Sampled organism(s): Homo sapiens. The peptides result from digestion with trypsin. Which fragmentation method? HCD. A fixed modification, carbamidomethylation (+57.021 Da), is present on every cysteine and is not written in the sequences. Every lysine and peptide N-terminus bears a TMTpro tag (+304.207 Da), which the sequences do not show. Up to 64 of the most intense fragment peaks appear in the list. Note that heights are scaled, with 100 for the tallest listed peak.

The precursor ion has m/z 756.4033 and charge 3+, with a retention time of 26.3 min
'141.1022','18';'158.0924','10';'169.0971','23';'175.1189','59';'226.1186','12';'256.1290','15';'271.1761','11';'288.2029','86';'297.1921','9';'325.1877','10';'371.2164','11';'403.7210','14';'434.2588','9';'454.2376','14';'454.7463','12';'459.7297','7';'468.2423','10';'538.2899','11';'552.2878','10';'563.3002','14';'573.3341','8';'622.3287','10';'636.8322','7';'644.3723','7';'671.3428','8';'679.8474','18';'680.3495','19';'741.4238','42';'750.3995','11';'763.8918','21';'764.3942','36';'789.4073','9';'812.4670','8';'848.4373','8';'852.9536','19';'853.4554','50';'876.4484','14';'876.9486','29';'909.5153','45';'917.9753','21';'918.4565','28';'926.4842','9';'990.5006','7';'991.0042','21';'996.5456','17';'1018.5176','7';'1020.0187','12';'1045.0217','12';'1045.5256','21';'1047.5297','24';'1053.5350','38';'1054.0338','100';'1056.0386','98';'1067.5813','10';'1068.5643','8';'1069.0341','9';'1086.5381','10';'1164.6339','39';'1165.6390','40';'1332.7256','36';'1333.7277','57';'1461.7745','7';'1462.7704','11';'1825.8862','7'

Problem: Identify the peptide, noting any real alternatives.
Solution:
#1 EESREPAPASPAPAGVEIR - almost certain, 99%

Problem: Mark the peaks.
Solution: PA-CO internal at 141.1022; y1-NH3 at 158.0924; PA internal at 169.0971; y1 at 175.1189; PAG internal at 226.1186; PAS internal at 256.1290; y2-NH3 at 271.1761; y2 at 288.2029; PAGV internal at 325.1877; y7 2+ at 371.2164; b4 2+ at 403.7210; b1 at 434.2588; REPA internal at 454.2376; b5-NH3 2+ at 459.7297; b5 2+ at 468.2423; b7 2+ at 552.2878; b2 at 563.3002; y5 at 573.3341; y6 at 644.3723; b10 2+ at 679.8474; b10 2+ M+1 at 680.3495; y7 at 741.4238; prec-H2O 3+ at 750.3995; b12 2+ at 763.8918; b12 2+ M+1 at 764.3942; b4-NH3 at 789.4073; y8 at 812.4670; y17 2+ at 852.9536; b15 2+ at 876.4484; b15 2+ M+1 at 876.9486; y9 at 909.5153; b5-NH3 at 918.4565; b17 2+ at 990.5006; y10 at 996.5456; y11 at 1067.5813; b7-NH3 at 1086.5381; y12 at 1164.6339; y12 M+1 at 1165.6390; y14 at 1332.7256; y14 M+1 at 1333.7277; y15 at 1461.7745; y15 M+1 at 1462.7704

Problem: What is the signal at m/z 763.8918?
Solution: Peak at m/z 763.8918, assigned b12 2+: the first 12 residues (EESREPAPASPA), charge 2+.